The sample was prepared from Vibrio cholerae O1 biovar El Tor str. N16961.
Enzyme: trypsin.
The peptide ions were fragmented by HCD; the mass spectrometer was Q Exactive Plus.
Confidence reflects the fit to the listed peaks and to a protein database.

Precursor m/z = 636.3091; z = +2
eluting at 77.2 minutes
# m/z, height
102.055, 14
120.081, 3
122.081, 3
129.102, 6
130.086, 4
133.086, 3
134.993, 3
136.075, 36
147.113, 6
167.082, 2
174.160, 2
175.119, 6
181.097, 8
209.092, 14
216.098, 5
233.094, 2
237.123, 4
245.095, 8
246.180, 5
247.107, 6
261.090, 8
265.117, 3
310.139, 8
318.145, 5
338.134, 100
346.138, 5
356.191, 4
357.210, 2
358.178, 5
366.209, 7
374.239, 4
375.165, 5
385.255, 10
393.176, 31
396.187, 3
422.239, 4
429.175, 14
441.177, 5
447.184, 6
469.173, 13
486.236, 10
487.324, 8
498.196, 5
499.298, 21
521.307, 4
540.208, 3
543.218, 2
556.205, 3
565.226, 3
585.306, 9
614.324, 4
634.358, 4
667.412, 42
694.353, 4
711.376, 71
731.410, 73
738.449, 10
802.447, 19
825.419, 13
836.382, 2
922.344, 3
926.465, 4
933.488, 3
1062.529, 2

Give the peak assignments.
711.376 (y(6)), 136.075 (Imm-Y), 499.298 (y(4)), 429.175 (b(4)-H2O), 825.419 (y(7)), 385.255 (y(3)), 447.184 (b(4)), 175.119 (y(1)), 318.145 (a(3)), 346.138 (b(3)), 356.191 (y(6)^2+), 926.465 (y(8)), 614.324 (y(5)), 694.353 (y(6)-NH3), 543.218 (b(5)-H2O)

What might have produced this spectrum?
[-17.0265]-QAYTNPDNPLR (90%)